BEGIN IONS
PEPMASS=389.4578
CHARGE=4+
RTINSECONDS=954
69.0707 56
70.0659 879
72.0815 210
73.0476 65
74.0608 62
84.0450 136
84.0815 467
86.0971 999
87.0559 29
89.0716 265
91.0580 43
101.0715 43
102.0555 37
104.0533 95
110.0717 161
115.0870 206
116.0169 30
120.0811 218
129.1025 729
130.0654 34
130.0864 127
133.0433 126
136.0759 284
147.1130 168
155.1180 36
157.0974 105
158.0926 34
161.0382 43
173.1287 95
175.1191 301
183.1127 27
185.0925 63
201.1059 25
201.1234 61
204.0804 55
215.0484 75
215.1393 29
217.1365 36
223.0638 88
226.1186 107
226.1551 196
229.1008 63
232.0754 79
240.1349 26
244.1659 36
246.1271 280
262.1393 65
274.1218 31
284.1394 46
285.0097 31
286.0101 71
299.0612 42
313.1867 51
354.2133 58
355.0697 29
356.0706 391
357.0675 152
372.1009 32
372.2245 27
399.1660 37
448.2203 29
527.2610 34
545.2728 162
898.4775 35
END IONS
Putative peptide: AC(+57.02)ISPKPQKPWDK, confident
Molecular formula: C70H111N19O19S; Theoretical neutral mass: 1553.8024 Da; Precursor error: -0.2 ppm; Matched intensity: 50%; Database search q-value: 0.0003
Peak annotations: immonium P (70.0659), y1 2+ (74.0608), immonium Q-NH3 (84.0450), immonium K-NH3 (84.0815), immonium L/I (86.0971), immonium Q (101.0715), y1-H2O (129.1025), y1-NH3 (130.0864), immonium C(cam) (133.0433), y1 (147.1130), a2 (204.0804), b2 (232.0754), y2 (262.1393), int SPK (313.1867), int KPQ (354.2133), int PWD (399.1660), y3 (448.2203), y4-H2O (527.2610), y4 (545.2728), y7 (898.4775)

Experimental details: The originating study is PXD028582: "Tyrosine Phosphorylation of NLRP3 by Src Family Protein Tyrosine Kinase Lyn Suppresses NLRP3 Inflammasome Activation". Derived from Mus musculus. Proteins were proteolysed with trypsin. Instrument for these spectra: Q Exactive HF.